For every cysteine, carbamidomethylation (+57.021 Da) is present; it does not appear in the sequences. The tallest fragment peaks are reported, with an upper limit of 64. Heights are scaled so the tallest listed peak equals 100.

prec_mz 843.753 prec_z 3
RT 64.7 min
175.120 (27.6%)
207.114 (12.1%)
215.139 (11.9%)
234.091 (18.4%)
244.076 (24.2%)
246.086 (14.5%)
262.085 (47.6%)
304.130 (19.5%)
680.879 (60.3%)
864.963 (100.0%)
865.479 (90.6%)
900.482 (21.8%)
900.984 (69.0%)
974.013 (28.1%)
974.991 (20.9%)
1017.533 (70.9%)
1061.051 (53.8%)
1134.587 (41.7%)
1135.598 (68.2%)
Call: CTFSSFAPVGDALTVTWNFRPR
Assignment confidence: 90%
Modifications: only the fixed ones; Explained intensity: 63%; Protein's organism: Mus musculus; Residues whose order the peaks leave open: C1-T2, P8-D11, A12-P21
Fragment annotation:
- y1, 175.120
- y11++, 680.879
- y15++, 864.963
- y16++, 900.482
- y17++, 974.013
- y18++, 1017.533
- y19++, 1061.051
- y20++, 1134.587
- b2, 262.085
- b2-H2O, 244.076
- a2, 234.091
- int LT, 215.139

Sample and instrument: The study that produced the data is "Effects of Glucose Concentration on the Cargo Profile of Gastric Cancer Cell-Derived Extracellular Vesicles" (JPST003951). Sample organism: Mus musculus. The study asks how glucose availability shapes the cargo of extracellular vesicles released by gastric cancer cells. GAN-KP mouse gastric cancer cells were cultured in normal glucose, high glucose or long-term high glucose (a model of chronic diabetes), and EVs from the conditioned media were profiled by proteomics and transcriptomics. The sample: strain: GAN-KP gastric cancer cells; material: extracellular vesicles from conditioned medium. Proteolytic enzyme: trypsin. Data were collected on Q Exactive.